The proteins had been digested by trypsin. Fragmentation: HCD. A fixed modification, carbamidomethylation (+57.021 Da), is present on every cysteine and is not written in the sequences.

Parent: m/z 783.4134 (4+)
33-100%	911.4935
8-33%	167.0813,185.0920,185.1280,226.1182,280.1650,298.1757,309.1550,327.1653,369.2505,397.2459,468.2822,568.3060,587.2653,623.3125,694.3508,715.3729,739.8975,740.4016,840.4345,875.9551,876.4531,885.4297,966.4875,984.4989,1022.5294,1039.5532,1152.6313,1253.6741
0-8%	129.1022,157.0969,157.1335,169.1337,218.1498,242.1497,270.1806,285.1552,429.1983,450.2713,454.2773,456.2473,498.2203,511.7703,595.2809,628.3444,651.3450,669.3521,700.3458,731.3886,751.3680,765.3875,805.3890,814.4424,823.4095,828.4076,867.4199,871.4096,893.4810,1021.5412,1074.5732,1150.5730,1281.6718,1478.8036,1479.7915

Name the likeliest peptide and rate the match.
1. LAEDSALQGVPSLVAGGSPQTLQPVSSSHVAK (0.99)

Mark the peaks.
129.1022: y1-H2O; 157.0969: internal GV; 157.1335: a2; 167.0813: internal PS-H2O; 185.0920: internal PS; 185.1280: b2; 218.1498: y2; 226.1182: internal PQ; 242.1497: internal LQ; 280.1650: internal PSL-H2O; 285.1552: internal QGV; 298.1757: internal PSL; 309.1550: internal PQT-H2O; 327.1653: internal PQT; 397.2459: internal VPSL; 429.1983: b4; 454.2773: y4; 456.2473: y9++; 468.2822: internal PSLVA; 498.2203: b5-H2O; 511.7703: y10-NH3++; 568.3060: y11-NH3++; 587.2653: b6; 595.2809: internal PVSSSH; 628.3444: y6; 700.3458: b7; 715.3729: y7; 731.3886: y14-NH3++; 739.8975: y14++; 740.4016: y14++ iso1; 814.4424: y8; 828.4076: b8; 840.4345: y17++; 867.4199: b9-H2O; 875.9551: y18++; 876.4531: y18++ iso1; 885.4297: b9; 893.4810: y9-H2O; 911.4935: y9; 966.4875: b10-H2O; 984.4989: b10; 1021.5412: y10-H2O; 1022.5294: y10-NH3; 1039.5532: y10; 1150.5730: b12-H2O; 1152.6313: y11; 1253.6741: y12; 1281.6718: b13; 1478.8036: y14

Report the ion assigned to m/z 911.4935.
What appears at m/z 911.4935 is y9, namely the last 9 residues (PVSSSHVAK), charge 1+.

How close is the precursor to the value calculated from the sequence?
Against the calculated m/z of 783.4149, the error is -2.0 ppm.

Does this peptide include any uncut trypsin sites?
No missed cleavages.